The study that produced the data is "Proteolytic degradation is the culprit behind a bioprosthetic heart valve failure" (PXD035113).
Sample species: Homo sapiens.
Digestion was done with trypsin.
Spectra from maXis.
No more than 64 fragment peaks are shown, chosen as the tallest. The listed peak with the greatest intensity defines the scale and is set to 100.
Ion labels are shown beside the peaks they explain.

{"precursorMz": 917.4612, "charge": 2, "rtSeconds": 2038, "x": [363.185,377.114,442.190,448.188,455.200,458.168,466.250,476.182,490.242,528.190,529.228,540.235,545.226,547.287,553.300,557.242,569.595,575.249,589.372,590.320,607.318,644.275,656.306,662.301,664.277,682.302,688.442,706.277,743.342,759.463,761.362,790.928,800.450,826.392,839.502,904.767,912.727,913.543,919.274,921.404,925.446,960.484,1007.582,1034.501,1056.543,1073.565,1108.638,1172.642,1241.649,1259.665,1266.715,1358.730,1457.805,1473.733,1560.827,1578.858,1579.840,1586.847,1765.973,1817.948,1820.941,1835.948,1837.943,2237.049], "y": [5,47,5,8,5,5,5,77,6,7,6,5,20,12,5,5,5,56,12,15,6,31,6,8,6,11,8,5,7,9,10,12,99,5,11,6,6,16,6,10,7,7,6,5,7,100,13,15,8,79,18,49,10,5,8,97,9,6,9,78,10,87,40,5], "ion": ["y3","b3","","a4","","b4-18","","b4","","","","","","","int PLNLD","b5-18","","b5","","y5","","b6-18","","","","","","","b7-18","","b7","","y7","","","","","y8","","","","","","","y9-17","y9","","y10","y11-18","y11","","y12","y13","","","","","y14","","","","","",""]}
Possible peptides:
  SC[Carbamidomethyl]EVVSVC[Carbamidomethyl]LPLNLDTK (99%)
Formula: C77H132N20O27S2; Error: +3.6 ppm; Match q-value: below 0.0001; From protein: Vitamin K-dependent protein S (PROS1, P07225); Organism: Homo sapiens; Measured neutral mass: 1832.908 Da